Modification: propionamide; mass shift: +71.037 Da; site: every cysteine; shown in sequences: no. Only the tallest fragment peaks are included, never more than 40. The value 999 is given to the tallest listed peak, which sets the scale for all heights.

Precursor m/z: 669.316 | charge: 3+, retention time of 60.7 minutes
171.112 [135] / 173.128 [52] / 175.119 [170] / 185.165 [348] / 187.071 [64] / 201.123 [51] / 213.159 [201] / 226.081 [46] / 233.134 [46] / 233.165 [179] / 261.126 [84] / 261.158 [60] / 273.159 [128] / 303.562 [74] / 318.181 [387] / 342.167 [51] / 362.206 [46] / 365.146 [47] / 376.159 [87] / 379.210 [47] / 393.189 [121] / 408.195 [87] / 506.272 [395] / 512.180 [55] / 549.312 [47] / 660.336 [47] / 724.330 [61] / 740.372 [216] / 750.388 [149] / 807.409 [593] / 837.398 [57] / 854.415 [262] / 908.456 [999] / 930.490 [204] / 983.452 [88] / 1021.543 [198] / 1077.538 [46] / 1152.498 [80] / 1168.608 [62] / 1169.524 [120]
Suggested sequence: VLYSNM[+15.9949]LGEENAYLW[+31.9898]R (confidence 0.90)
Backbone bonds with an ion: 9 of 15 | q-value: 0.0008 | Source protein: Solute carrier family 25 member 3 (SLC25A3, P12234) | Protein positions: 146-161 | Taxon: Bos taurus | Measured neutral mass: 2004.926 Da
Fragment ions:
mz,ion
506.272,y3+
185.165,a2+
854.415,y6+
740.372,y5+
213.159,b2+
175.119,y1+
393.189,y2+
1169.524,y9+
983.452,y7+
376.159,y2-NH3+
1152.498,y9-NH3+
724.330,b6+
837.398,y6-NH3+
512.180,internal-YSNM[+15.9949]
365.146,internal-YSN
660.336,b6-CH4SO+

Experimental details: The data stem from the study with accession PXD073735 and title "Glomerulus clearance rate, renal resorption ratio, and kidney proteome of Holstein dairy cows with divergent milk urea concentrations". The sample is from Bos taurus. Sample conditions: strain: German Holstein; material: kidney cortex and medulla; medium: total mixed ration, 15% crude protein. Digestion was done with trypsin. Mass spectrometer used: Q Exactive HF.